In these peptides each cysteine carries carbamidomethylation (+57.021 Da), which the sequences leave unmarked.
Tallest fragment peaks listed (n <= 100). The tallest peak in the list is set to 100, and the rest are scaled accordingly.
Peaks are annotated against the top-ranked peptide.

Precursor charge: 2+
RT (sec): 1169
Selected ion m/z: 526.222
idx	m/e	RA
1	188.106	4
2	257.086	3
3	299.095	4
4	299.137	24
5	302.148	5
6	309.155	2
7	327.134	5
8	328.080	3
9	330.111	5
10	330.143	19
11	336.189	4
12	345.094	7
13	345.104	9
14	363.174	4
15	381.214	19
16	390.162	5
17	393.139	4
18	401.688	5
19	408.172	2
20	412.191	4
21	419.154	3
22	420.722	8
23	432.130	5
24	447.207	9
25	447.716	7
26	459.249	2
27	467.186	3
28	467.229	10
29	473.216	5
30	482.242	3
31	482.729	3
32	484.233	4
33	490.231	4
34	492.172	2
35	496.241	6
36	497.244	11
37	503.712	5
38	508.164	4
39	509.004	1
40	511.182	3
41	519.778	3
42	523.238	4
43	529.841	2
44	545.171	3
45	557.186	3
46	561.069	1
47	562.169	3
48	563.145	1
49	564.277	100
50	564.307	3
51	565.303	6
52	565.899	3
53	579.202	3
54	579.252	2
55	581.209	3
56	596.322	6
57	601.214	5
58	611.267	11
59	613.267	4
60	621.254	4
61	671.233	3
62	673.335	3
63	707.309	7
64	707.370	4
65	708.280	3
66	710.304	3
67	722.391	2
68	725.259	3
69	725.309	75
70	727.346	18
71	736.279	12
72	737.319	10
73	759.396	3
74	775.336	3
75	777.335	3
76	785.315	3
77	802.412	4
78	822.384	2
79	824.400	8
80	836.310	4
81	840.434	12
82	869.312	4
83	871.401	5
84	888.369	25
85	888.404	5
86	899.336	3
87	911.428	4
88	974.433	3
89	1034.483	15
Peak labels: 725.309 y6+ | 888.369 y7+ | 299.137 a2+ | 381.214 y3+ | 611.267 y5+ | 345.104 internal-NDD | 496.241 y4+ | 327.134 b2+ | 393.139 internal-YND | 508.164 internal-YNDD | 708.280 y6-NH3+ | 671.233 b5+ | 492.172 internal-NDDF
Interpretation: YYNDDFSK, 0.99
PTMs: none
Bonds covered: 5 of 7
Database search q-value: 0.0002
From protein: oxoglutarate dehydrogenase (succinyl-transferring) (SAMN05444388_101694, A0A1M6QCM0)
Species: Flavobacterium johnsoniae
Neutral mass: 1050.429 Da

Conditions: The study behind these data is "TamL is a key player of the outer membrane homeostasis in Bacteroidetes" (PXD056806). Taxonomy: Flavobacterium johnsoniae. Recorded for this sample: medium: CYE medium. Protein cleavage by trypsin. Data acquired on timsTOF Pro.